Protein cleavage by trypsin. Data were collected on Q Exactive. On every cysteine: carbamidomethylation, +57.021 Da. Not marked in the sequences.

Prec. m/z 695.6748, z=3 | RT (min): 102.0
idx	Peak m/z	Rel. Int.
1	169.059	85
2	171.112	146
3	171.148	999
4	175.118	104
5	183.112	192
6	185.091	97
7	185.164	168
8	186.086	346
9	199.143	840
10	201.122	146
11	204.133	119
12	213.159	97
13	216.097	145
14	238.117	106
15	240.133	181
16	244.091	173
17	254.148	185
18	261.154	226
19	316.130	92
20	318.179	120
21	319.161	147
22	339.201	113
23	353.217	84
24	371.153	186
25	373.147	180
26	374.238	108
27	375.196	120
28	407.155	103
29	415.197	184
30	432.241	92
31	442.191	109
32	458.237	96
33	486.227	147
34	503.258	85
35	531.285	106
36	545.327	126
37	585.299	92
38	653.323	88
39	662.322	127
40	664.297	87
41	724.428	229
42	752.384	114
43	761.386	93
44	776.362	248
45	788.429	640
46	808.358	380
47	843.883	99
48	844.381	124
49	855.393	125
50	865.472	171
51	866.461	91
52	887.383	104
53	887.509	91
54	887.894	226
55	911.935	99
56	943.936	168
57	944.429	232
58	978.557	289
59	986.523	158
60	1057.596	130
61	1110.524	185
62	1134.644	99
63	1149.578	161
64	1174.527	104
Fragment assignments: {"261.154": "y2+ +NK", "375.196": "y3+ +N", "531.285": "y5+ +GV", "662.322": "y6+ +M", "761.386": "y7+ +V", "808.358": "y15++", "843.883": "y16++ +A", "943.936": "y18++ +IS", "199.143": "b2+ +VV", "776.362": "y15-CH4SO++", "911.935": "y18-CH4SO++", "171.148": "a2+", "316.130": "internal APM[Oxidation]", "844.381": "y16++ iso1"}
Ranking: {"VVISAPSADAPM[Oxidation]FVMGVNNK with a sodium ion in place of a proton (+21.982 Da); the site is not settled": 0.40}
Measured neutral mass: 2084.003 Da